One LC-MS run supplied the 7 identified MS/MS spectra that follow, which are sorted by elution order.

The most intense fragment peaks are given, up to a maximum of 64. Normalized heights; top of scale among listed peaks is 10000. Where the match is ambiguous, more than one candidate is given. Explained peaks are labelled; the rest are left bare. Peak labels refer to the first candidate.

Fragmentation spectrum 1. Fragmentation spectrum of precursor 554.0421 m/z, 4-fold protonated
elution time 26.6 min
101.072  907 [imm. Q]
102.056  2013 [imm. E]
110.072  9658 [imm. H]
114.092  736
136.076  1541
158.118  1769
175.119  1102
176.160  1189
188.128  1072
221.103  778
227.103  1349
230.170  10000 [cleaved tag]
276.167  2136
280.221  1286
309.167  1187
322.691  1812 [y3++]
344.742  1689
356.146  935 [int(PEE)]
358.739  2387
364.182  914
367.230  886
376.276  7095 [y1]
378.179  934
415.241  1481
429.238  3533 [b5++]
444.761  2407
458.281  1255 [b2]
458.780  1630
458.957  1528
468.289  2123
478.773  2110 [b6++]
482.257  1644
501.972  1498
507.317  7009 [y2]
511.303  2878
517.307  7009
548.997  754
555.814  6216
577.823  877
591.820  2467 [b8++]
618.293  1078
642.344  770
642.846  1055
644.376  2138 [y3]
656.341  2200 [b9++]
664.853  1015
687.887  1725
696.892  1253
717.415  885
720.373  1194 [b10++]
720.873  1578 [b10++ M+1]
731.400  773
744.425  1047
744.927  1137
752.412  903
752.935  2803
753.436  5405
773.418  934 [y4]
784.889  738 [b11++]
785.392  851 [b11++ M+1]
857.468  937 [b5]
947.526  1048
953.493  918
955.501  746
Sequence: (+229.16)-IDRNEVPEEQEHMK(+229.16) via the M+1 peak [almost certain]
Mods: a TMT 6/10/11-plex tag on the N-terminus and a TMT 6/10/11-plex tag on K14; Theoretical neutral mass: 2211.1360 Da; Bond coverage: 9 of 13; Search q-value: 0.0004

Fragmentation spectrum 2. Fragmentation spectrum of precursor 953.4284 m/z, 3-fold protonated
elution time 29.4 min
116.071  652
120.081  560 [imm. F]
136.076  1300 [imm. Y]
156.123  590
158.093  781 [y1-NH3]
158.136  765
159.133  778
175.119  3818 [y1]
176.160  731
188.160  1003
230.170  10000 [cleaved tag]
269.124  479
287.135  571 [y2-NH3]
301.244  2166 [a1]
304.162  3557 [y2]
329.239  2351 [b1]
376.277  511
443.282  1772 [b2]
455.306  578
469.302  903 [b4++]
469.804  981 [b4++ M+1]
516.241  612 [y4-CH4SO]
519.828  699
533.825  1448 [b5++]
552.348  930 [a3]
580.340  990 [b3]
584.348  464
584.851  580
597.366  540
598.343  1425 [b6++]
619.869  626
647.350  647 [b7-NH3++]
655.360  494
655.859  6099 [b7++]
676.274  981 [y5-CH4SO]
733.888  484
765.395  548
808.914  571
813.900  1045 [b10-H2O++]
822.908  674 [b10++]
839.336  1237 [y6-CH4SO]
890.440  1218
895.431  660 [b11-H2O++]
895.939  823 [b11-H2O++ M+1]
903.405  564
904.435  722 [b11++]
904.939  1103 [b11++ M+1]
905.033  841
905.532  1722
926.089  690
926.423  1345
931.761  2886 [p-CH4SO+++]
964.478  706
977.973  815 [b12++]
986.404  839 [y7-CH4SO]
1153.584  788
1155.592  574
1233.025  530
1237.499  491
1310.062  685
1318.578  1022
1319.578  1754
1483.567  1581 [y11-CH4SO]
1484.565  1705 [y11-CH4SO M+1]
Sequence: (+229.16)-VNHK(+229.16)EEDSC(+57.02)SYFYC(+57.02)M(+15.99)EER via the M+1 peak [almost certain]
Mods: a TMT 6/10/11-plex tag on the N-terminus, a TMT 6/10/11-plex tag on K4, carbamidomethylation on C9, carbamidomethylation on C14 and oxidation on M15; Theoretical neutral mass: 2856.2559 Da; Bond coverage: 12 of 17; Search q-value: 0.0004

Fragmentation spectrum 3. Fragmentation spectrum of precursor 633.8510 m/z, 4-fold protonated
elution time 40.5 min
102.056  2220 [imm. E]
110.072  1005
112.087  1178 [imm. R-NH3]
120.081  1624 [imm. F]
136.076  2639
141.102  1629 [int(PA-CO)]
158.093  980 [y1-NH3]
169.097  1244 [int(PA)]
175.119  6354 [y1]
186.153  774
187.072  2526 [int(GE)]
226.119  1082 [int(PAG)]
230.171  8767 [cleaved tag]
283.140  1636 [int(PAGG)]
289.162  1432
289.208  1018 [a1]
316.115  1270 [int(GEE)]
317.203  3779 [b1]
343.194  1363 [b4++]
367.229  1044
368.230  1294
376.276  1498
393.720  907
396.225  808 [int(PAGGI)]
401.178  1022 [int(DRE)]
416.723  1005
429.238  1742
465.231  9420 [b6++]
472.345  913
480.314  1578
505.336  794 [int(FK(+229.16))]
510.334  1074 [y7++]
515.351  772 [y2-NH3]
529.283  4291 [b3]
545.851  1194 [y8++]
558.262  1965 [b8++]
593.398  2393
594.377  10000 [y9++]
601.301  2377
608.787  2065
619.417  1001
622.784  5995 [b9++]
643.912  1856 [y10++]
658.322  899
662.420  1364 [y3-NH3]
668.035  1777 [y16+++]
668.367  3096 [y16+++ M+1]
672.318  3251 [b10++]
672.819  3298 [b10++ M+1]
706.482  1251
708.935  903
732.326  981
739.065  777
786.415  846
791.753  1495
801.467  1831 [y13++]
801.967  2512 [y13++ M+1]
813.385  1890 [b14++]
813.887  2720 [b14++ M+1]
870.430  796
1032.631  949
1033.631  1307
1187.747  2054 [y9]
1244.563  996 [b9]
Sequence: (+229.16)-SPDREDGEEVPAGGILFK(+229.16)R via the M+2 peak [almost certain]
Mods: a TMT 6/10/11-plex tag on the N-terminus and a TMT 6/10/11-plex tag on K18; Theoretical neutral mass: 2529.3593 Da; Bond coverage: 11 of 18; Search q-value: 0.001

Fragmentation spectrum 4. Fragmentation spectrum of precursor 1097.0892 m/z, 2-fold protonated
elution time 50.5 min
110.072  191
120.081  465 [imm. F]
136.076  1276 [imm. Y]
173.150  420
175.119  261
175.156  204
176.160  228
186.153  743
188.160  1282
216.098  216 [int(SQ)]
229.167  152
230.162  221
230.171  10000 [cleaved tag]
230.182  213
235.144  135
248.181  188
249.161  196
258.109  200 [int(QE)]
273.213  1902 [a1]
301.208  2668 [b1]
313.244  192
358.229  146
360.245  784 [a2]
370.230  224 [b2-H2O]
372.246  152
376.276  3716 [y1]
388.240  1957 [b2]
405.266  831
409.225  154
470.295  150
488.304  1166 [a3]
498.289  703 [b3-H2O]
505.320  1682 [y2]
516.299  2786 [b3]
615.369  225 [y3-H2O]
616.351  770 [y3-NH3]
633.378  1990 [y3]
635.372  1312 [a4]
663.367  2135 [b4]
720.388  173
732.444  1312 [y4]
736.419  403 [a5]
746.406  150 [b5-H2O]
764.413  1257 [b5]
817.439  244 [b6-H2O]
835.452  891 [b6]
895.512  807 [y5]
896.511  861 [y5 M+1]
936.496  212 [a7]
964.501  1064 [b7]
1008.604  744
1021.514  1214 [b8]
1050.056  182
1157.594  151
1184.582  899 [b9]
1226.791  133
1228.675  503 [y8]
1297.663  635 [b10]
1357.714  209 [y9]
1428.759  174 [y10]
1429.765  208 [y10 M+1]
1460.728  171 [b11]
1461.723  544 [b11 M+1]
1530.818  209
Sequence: (+229.16)-ASQFTAEGYLYVQEK(+229.16) via the M+1 peak [almost certain]
Mods: a TMT 6/10/11-plex tag on the N-terminus and a TMT 6/10/11-plex tag on K15; Theoretical neutral mass: 2191.1567 Da; Bond coverage: 14 of 14; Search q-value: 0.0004

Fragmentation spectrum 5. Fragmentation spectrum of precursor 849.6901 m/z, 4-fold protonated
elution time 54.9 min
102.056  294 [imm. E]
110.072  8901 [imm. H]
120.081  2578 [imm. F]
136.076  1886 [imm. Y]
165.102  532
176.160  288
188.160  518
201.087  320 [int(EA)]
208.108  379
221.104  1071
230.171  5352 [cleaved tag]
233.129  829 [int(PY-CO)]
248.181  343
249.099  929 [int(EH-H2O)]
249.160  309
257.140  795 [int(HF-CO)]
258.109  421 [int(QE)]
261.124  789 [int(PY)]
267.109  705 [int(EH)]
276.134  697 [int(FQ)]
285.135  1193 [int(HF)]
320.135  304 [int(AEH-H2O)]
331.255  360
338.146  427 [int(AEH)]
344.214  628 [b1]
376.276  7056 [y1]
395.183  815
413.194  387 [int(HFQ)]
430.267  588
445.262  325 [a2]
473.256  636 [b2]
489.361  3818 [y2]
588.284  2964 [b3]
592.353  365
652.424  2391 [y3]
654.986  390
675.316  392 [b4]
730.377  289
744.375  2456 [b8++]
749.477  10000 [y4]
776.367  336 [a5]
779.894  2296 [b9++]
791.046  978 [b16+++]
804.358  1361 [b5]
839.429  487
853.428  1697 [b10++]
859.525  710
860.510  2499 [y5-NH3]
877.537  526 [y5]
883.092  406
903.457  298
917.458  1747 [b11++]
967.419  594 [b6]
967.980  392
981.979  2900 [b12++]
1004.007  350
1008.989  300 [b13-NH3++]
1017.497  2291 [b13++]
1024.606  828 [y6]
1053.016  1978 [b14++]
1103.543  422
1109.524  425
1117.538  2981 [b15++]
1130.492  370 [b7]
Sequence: (+229.16)-NEDSEYYK(+229.16)AFQEAAEHFQPYIK(+229.16) via the M+1 peak [almost certain]
Mods: a TMT 6/10/11-plex tag on the N-terminus, a TMT 6/10/11-plex tag on K8 and a TMT 6/10/11-plex tag on K22; Theoretical neutral mass: 3393.7126 Da; Bond coverage: 21 of 21; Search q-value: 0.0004

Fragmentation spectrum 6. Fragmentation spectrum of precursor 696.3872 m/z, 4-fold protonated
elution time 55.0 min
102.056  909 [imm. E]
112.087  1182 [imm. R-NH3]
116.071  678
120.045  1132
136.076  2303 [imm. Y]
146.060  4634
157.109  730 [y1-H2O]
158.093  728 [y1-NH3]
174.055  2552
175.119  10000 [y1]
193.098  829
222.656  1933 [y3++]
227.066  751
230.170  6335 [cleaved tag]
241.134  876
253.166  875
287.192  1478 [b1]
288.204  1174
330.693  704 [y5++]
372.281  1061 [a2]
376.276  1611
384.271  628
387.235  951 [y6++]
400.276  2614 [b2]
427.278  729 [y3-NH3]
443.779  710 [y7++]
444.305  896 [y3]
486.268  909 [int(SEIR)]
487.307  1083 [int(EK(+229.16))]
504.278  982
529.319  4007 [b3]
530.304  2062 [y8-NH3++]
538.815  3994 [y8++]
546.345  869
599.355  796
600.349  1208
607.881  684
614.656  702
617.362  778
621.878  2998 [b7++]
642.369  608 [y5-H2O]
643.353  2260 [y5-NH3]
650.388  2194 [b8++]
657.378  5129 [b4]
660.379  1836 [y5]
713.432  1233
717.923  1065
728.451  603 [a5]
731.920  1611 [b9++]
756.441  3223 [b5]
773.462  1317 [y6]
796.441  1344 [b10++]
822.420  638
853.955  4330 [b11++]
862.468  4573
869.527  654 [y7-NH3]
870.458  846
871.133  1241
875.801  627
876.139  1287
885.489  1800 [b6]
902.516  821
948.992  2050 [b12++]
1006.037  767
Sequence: (+229.16)-GLEQVEK(+229.16)GYEDW(+3.99)LLSEIRR [highly likely]
Mods: a TMT 6/10/11-plex tag on the N-terminus, a TMT 6/10/11-plex tag on K7 and oxidation to kynurenine on W12; Theoretical neutral mass: 2781.5067 Da; Bond coverage: 16 of 18; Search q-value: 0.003

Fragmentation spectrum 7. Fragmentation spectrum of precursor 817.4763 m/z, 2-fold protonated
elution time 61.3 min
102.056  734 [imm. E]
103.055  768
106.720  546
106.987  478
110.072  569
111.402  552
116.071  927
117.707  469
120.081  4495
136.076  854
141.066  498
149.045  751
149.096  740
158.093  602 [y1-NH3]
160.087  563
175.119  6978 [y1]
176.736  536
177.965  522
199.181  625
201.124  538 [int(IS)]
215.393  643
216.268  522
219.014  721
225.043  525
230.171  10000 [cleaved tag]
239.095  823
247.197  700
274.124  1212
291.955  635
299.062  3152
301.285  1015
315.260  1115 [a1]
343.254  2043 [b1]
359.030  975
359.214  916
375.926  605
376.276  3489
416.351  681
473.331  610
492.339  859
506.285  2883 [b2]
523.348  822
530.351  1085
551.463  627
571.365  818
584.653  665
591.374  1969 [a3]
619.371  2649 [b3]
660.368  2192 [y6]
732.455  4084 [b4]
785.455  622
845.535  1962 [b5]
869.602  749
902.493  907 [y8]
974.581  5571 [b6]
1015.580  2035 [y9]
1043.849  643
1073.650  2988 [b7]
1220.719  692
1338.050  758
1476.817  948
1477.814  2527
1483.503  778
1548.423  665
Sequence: (+229.16)-LM(+31.99)LLLEVISGER [highly likely]
Mods: a TMT 6/10/11-plex tag on the N-terminus and dioxidation on M2; Theoretical neutral mass: 1632.9323 Da; Bond coverage: 8 of 11; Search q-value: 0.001

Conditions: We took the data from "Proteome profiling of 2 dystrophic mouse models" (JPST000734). The sample comes from Mus musculus. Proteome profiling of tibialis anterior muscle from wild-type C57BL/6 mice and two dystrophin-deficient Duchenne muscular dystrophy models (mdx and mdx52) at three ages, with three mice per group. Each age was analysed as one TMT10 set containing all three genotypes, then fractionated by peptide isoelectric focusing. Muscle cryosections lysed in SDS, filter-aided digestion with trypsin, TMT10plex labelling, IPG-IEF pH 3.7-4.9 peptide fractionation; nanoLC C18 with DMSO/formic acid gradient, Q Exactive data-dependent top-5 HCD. Sample details: strain: C57BL/6 background; material: tibialis anterior muscle; health: mixed: healthy and Duchenne muscular dystrophy models; time: 16 weeks of age; multiplexed genotypes: wild type, mdx, mdx52 (3 mice each); fraction: IEF fraction 55. Digestion enzyme: trypsin. Fragmentation was carried out by HCD, with Q Exactive as the instrument.